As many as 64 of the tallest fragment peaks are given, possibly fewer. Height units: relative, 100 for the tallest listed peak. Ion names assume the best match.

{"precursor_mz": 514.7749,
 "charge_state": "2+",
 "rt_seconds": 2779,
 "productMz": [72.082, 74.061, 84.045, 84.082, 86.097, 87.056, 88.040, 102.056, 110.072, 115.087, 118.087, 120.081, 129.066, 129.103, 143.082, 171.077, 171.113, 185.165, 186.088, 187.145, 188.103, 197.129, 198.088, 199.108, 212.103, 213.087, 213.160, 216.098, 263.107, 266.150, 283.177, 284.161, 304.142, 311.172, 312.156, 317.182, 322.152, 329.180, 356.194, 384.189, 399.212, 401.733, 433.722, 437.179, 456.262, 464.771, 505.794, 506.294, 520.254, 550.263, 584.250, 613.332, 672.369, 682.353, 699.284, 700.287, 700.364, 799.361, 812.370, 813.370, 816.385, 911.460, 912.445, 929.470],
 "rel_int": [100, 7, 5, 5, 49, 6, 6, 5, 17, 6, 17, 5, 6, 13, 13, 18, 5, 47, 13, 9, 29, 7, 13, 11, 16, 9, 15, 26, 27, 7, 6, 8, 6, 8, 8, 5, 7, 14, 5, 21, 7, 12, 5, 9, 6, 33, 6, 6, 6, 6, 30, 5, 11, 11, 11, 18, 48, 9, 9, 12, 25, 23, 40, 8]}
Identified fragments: 118.087 y(1) +V, 329.180 y(3) +PN, 816.385 y(7), 929.470 y(8) +L, 213.160 b(2) +VL, 613.332 b(5) +DRE, 700.364 b(6) +S, 399.212 b(7)^2+ +P, 911.460 b(8) +N, 311.172 y(3)-H2O, 312.156 y(3)-NH3, 799.361 y(7)-NH3, 912.445 y(8)-NH3, 682.353 b(6)-H2O, 185.165 a(2), 672.369 a(6), 212.103 internal PN, 72.082 imm V, 84.045 imm E-H2O, 86.097 imm L/I, 87.056 imm N, 88.040 imm D, 102.056 imm E
Proposed peptide: VLDRESPNV
ID confidence: high
Next best: none
PTMs: none; Molecular formula: C43H73N13O16; Theoretical neutral mass: 1027.5298 Da; Bonds covered: 6 of 8; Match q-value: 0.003

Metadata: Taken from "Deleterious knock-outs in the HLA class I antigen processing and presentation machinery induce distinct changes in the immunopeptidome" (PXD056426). Sample species: Homo sapiens. The sample: strain: HAP1; material: cultured cells; extract: HLA class I immunopeptides (W6/32 immunoprecipitation). A protease was not used on the sample before the peptides were measured. These are HCD spectra acquired on Q Exactive HF.